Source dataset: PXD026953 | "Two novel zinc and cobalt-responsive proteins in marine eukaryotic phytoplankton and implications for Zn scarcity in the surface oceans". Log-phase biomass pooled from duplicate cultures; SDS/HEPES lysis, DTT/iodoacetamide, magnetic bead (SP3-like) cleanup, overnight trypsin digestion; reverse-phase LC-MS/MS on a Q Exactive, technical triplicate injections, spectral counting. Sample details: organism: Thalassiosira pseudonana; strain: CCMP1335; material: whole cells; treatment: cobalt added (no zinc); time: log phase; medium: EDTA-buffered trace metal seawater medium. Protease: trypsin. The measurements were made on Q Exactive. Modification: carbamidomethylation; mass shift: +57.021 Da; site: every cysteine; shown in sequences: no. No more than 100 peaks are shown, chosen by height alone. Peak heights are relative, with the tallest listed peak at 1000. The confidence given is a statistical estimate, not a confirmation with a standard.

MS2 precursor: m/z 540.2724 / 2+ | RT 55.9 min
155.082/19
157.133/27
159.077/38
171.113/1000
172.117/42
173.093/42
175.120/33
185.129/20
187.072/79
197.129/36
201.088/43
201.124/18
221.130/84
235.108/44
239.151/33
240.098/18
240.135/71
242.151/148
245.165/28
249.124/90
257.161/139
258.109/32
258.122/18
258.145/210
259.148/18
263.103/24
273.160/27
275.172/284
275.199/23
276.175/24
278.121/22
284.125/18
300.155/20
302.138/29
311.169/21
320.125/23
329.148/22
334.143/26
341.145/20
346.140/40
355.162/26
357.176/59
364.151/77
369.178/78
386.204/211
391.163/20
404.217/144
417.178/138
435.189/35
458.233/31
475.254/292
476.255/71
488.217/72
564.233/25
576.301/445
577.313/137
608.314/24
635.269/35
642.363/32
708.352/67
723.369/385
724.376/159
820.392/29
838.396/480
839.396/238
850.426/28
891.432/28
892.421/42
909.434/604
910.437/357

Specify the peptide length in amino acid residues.
10 residues.

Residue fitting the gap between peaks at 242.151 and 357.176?
The match is aspartate (D): gap 115.025, residue mass 115.027.

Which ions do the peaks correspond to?
155.082 (internal TA-H2O), 157.133 (internal LA-CO), 159.077 (internal AD-CO), 171.113 (b2), 172.117 (b2 M+1), 173.093 (internal TA), 185.129 (internal LA), 187.072 (internal AD), 201.088 (internal AE), 221.130 (internal FT-CO), 235.108 (internal DF-CO), 240.098 (internal EQ-H2O), 242.151 (b3), 249.124 (internal FT), 257.161 (y2-H2O), 258.109 (internal EQ), 258.145 (y2-NH3), 259.148 (y2-NH3 M+1), 263.103 (internal DF), 275.172 (y2), 276.175 (y2 M+1), 284.125 (internal TAE-H2O), 300.155 (internal LAD), 302.138 (internal TAE), 329.148 (internal AEQ), 334.143 (internal ADF), 346.140 (internal DFT-H2O), 357.176 (b4), 364.151 (internal DFT), 386.204 (y3-H2O), 404.217 (y3), 435.189 (internal ADFT), 475.254 (y4), 476.255 (y4 M+1), 576.301 (y5), 723.369 (y6), 724.376 (y6 M+1), 820.392 (y7-H2O), 838.396 (y7), 839.396 (y7 M+1), 891.432 (y8-H2O), 909.434 (y8), 910.437 (y8 M+1)

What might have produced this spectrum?
1) GLADFTAEQK (very strong, 99%)

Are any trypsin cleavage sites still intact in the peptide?
No missed sites.

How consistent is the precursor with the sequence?
+0.7 ppm, based on a calculated m/z of 540.2720.

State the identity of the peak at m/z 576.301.
m/z 576.301: y5, the last 5 residues (TAEQK), charge 1+.

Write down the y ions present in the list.
y2, y3, y4, y5, y6, y7 and y8.